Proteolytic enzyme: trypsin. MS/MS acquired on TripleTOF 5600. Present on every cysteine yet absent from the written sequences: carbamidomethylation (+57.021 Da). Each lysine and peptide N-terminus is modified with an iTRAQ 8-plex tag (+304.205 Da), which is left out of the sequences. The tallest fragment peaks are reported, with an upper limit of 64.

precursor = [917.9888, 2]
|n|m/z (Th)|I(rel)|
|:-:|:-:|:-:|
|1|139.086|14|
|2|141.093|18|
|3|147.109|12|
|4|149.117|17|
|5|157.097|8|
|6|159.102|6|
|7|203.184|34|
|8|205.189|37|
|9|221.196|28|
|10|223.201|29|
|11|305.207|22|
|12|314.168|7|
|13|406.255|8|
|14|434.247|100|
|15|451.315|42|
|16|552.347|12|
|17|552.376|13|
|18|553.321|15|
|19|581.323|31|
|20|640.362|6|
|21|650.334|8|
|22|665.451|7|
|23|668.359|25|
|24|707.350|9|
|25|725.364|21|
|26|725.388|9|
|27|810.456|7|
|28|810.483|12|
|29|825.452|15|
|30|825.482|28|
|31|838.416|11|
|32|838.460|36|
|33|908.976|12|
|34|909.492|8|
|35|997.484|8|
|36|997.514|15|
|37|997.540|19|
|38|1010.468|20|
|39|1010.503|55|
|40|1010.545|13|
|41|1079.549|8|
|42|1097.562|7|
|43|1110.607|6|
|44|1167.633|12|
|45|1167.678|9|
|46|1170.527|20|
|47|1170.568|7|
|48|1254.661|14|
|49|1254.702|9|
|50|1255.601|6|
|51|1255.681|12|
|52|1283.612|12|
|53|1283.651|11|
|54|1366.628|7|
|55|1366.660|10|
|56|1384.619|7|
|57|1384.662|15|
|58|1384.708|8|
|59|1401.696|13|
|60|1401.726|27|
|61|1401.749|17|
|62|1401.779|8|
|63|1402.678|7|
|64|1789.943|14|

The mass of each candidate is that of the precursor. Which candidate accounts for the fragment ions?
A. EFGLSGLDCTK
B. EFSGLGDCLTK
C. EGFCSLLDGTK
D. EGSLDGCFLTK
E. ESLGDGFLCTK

(B)
b and y ions matched in the spectrum: 10 for A, 18 for B, 6 for C, 8 for D and 8 for E.

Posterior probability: 99%
Ion assignments:
* 406.255 = a1
* 434.247 = b1
* 451.315 = y1
* 552.376 = y2
* 553.321 = a2
* 581.323 = b2
* 640.362 = a3
* 650.334 = b3-H2O
* 665.451 = y3
* 668.359 = b3
* 725.388 = b4
* 825.482 = y4
* 838.460 = b5
* 908.976 = prec-H2O²⁺
* 909.492 = prec-NH3²⁺
* 997.540 = y6
* 1010.503 = b7
* 1110.607 = y7
* 1167.633 = y8
* 1170.527 = b8
* 1254.661 = y9
* 1283.612 = b9
* 1366.660 = b10-H2O
* 1384.662 = b10
* 1384.708 = y10-NH3
* 1401.726 = y10